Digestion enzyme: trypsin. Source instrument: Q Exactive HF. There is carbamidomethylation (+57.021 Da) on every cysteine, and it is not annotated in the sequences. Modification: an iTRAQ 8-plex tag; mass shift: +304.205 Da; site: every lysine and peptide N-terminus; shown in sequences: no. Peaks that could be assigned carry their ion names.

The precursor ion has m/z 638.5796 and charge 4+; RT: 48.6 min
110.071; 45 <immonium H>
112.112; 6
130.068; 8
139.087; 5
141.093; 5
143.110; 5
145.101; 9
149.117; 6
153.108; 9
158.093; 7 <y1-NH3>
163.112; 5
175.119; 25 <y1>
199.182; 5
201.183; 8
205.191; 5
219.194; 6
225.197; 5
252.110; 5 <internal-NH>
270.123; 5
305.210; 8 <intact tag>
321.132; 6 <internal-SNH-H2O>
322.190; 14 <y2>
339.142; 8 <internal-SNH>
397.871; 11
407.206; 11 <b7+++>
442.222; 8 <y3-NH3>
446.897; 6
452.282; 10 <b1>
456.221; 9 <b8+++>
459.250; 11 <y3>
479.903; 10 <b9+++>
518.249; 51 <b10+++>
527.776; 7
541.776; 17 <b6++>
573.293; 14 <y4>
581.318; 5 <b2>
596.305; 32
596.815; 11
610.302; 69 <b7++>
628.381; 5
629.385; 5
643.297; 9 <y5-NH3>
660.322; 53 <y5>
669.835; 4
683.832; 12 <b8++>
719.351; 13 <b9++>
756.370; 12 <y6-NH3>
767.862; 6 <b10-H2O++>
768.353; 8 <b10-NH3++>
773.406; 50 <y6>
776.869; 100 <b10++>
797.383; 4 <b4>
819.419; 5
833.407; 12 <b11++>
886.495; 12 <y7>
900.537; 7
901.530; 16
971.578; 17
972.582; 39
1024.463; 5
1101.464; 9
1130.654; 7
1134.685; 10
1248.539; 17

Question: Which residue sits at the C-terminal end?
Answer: R, that is, arginine.

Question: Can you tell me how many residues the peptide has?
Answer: 18 amino acid residues.

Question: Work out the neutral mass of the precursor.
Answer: That works out to 2550.289 Da: (m/z − 1.00728) × 4.

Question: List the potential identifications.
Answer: FETDREHFADLLLSNHFR (confidence 99%)